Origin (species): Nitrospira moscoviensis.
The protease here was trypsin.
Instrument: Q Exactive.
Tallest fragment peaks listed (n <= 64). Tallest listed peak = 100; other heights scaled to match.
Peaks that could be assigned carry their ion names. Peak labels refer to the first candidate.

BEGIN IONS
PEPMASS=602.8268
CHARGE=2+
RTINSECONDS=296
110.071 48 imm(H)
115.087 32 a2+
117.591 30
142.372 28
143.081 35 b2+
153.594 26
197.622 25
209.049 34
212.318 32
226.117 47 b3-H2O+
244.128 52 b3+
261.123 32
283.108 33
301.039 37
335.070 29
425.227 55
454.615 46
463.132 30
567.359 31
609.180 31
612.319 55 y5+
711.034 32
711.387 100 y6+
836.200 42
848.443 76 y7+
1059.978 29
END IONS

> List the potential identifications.
AATLHVQHATR
Certainty: almost certain

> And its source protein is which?
Uncharacterized protein (NITMOv2_2498, A0A0K2GD89), residues 57 to 67.

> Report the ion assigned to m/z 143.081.
Assignment for m/z 143.081: b2+, i.e. the first 2 residues (AA), charge 1+.